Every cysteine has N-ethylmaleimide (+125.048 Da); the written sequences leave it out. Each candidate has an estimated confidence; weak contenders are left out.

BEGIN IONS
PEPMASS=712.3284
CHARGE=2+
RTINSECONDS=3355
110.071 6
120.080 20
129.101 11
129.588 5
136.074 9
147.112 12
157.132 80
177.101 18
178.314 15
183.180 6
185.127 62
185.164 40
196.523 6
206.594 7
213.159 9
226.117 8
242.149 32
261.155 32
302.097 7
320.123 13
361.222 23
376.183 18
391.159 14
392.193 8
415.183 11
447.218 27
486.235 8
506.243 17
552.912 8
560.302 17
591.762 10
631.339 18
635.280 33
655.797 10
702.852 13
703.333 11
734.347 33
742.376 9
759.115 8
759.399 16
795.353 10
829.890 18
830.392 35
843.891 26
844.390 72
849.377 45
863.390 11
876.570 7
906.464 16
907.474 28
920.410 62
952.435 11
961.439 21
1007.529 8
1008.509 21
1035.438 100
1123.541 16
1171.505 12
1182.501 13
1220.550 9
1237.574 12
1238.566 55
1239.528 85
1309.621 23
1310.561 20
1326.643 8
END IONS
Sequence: LAGFDADVENMGGK
Probability correct: 99%
Alternatives: none
Modifications: none | Calculated mass: 1422.6449 Da | Mass error: -1.9 ppm | Explained intensity: 50% | Source protein: RNA helicase (FGENESH: predicted gene_1.663, A0A0K3C877) | Position in protein: 407-420 | Neutral mass: 1422.642 Da
Peak labels: [(1035.438, "y(10)"), (1239.528, "y(12)"), (157.132, "a(2)"), (920.410, "y(9)"), (185.127, "b(2)"), (849.377, "y(8)"), (635.280, "y(6)"), (734.347, "y(7)"), (261.155, "y(3)"), (242.149, "b(3)"), (120.080, "imm F"), (1310.561, "y(13)"), (506.243, "y(5)"), (391.159, "int. AGFD"), (1182.501, "y(11)"), (320.123, "int. GFD"), (147.112, "y(1)"), (129.101, "y(1)-H2O"), (415.183, "int. ADVE"), (591.762, "y(11)^2"), (392.193, "y(4)"), (486.235, "b(5)-H2O"), (302.097, "int. DAD")]

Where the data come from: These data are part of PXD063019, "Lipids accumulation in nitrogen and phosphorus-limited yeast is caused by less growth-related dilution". The study covers Yarrowia lipolytica and Rhodotorula toruloides. Experimental condition: strain: IFO0880; material: cells; method: label-free data-dependent acquisition, Orbitrap Fusion Lumos. Proteolysis: trypsin. Spectra were acquired by HCD fragmentation.